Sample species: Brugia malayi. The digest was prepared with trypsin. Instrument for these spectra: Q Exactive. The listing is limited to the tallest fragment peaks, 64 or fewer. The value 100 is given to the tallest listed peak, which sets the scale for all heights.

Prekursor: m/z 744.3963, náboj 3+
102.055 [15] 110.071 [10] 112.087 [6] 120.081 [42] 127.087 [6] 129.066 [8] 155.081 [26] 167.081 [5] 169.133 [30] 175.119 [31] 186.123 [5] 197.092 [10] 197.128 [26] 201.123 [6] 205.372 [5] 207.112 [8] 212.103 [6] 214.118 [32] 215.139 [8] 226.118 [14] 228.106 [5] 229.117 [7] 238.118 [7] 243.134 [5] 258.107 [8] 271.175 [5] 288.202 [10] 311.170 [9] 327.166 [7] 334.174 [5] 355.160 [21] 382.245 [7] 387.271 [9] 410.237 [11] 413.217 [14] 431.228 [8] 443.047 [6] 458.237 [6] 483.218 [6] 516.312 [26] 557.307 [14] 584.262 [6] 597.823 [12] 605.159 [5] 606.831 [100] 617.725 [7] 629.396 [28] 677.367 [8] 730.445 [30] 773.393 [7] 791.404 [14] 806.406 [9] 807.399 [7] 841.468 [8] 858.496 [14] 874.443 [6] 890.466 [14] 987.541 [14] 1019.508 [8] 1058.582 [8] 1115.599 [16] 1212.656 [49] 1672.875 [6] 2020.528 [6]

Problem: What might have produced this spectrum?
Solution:
1. VNPVFSFVEPGAEQTIEVIR (99%)

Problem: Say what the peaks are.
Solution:
mz,ion
606.831,y11++
1212.656,y11
120.081,imm F
214.118,b2
175.119,y1
169.133,PV-CO internal
730.445,y6
629.396,y5
516.312,y4
197.128,PV internal
155.081,PG internal
355.160,EPGA internal
1115.599,y10
102.055,imm E
858.496,y7
226.118,PGA internal
987.541,y8
557.307,b5
791.404,b7
890.466,b8
597.823,y11-H2O++
410.237,b4
288.202,y2
197.092,b2-NH3
387.271,y3
311.170,b3
215.139,TI internal
677.367,PVFSFV internal
129.066,GA internal
841.468,y7-NH3
431.228,PVFS internal
1019.508,b9
1058.582,y9
258.107,EQ internal
382.245,a4
773.393,b7-H2O
229.117,VE internal
201.123,VE-CO internal
483.218,PGAEQ internal
584.262,PGAEQT internal
112.087,imm R-NH3
458.237,NPVF internal
127.087,PG-CO internal
212.103,NP internal
186.123,a2
334.174,VFS internal
271.175,y2-NH3
243.134,IE internal

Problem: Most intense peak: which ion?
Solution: m/z 606.831 is labelled y11++, which refers to the last 11 residues (PGAEQTIEVIR), charge 2+.

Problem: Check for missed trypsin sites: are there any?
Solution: None present.

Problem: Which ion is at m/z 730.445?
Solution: The ion y6 gives the peak at m/z 730.445; it corresponds to the last 6 residues (TIEVIR), charge 1+.

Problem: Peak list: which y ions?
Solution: y1, y2, y3, y4, y5, y6, y7, y8, y9, y10 and y11.